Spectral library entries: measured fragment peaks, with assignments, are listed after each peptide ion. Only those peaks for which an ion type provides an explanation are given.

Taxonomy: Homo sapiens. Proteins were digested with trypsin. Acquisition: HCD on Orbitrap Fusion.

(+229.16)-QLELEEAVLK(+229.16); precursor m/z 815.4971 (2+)
230.170	999	intact tag
330.234	215	a1
358.229	815	b1
376.275	961	y1
443.319	107	a2
471.312	307	b2
489.359	640	y2
572.362	125	a3
588.429	202	y3
600.355	769	b3
659.464	376	y4
685.442	55	a4
713.438	328	b4
788.509	364	y5
806.489	242	prec-18^2
806.989	519	prec-17^2
842.483	508	b5
917.550	440	y6
943.529	61	a6
971.524	565	b6
1014.564	44	a7
1030.636	460	y7
1042.562	715	b7
1141.630	794	b8
1159.676	443	y8
1254.713	311	b9
1272.758	485	y9
Conf.: secure

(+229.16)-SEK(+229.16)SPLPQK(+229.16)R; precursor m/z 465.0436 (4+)
175.119	451	y1
230.170	461	intact tag
370.734	164	y4-17^2
379.248	110	y4^2
402.255	342	b3^2
436.765	228	b4-18^2
445.771	999	b4^2
460.541	153	prec-18^4
460.791	105	prec-17^4
471.310	110	y8^3
484.314	118	y6^2
514.323	89	y9^3
515.350	97	y2-17
527.832	101	y7^2
550.840	735	b6^2
583.377	78	int PQK(+229.16)
643.407	100	y3-17
697.454	106	y8-18^2
740.462	547	y4-17
757.490	109	y4
Conf.: secure

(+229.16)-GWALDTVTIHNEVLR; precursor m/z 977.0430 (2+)
110.071	165	imm. H
175.119	315	y1
230.170	561	intact tag
259.196	86	a1
287.191	357	b1
288.201	75	y2
387.272	140	y3
445.275	267	a2
473.271	411	b2
480.218	67	int HNEV
516.315	149	y4
544.308	517	b3
630.356	129	y5
657.394	303	b4
662.367	107	b10^2
719.388	139	b11^2
750.391	75	y6-17
767.416	287	y6
772.419	894	b5
783.911	303	b12^2
833.444	213	b13^2
873.468	224	b6
880.500	149	y7
944.543	79	a7
954.533	75	b7-18
968.036	240	prec-18^2
968.532	497	prec-17^2
972.533	223	b7
981.549	334	y8
1055.575	151	b8-18
1073.584	282	b8
1080.612	151	y9
1164.645	65	y10-17
1168.654	165	b9-18
1181.664	999	y10
1186.674	203	b9
1296.693	462	y11
1323.728	72	b10
1409.776	357	y12
1480.812	366	y13
1566.813	91	b12
1666.888	206	y14
Conf.: secure

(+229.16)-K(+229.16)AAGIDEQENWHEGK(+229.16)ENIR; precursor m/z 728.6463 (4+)
110.071	122	imm. H
175.119	173	y1
230.170	221	intact tag
294.218	82	b1^2
329.736	96	b2^2
365.254	148	b3^2
393.766	144	b4^2
402.246	86	y3
450.307	130	b5^2
473.287	236	y6^2
507.821	512	b6^2
537.809	102	y7^2
572.343	197	b7^2
606.337	187	y8^2
636.373	200	b8^2
656.341	97	b13^3
699.378	166	y9^2
700.893	367	b9^2
724.143	408	prec-18^4
724.393	972	prec-17^4
724.643	999	prec-17^4+i
756.399	220	y10^2
757.916	325	b10^2
820.921	97	y11^2
837.453	167	b16^3
850.958	132	b11^2
851.457	167	b11^2+i
875.466	138	b17^3
884.951	207	y12^2
913.147	339	b18^3
945.570	220	y6
949.472	317	y13^2
984.006	101	b13^2
1006.984	184	y14^2
1074.613	163	y7
1092.028	148	y16^2
1163.065	103	y18^2
1211.668	90	y8
Conf.: secure

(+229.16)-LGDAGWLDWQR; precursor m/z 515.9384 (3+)
101.071	17	imm. Q
158.092	18	y1-17
159.091	780	imm. W
175.119	151	y1
201.123	26	int LD-28
216.113	38	int GW-28
229.118	29	int LD
230.170	64	intact tag
244.108	47	int GW
274.118	30	int DW-28
286.151	66	y2-17
302.113	27	int DW
303.177	92	y2
315.145	20	int WQ
315.260	24	a1
343.254	67	b1
400.276	27	b2
472.230	38	y3-17
489.256	512	y3
558.345	35	a4
586.276	19	y4-18
586.339	219	b4
587.257	42	y4-17
604.284	751	y4
615.366	66	a5
625.349	17	b5-18
643.361	999	b5
717.368	497	y5
801.446	294	a6
829.441	327	b6
903.448	50	y6
960.464	27	y7
1057.550	34	b8
Conf.: secure

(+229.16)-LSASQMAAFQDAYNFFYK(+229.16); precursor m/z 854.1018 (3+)
104.053	192	imm. M
120.081	459	imm. F
136.076	223	imm. Y
230.170	525	intact tag
315.129	121	int QDA
343.254	109	b1
376.275	840	y1
391.161	183	int FQD
462.198	96	int AFQD
501.323	132	b3
539.339	676	y2
686.408	670	y3
716.416	817	b5
833.476	404	y4
847.455	392	b6
918.491	635	b7
930.489	88	y5-17
947.518	538	y5
989.531	999	b8
1110.581	314	y6
1136.599	242	b9
1181.613	158	y7
1296.645	127	y8
1379.686	89	b11
Conf.: secure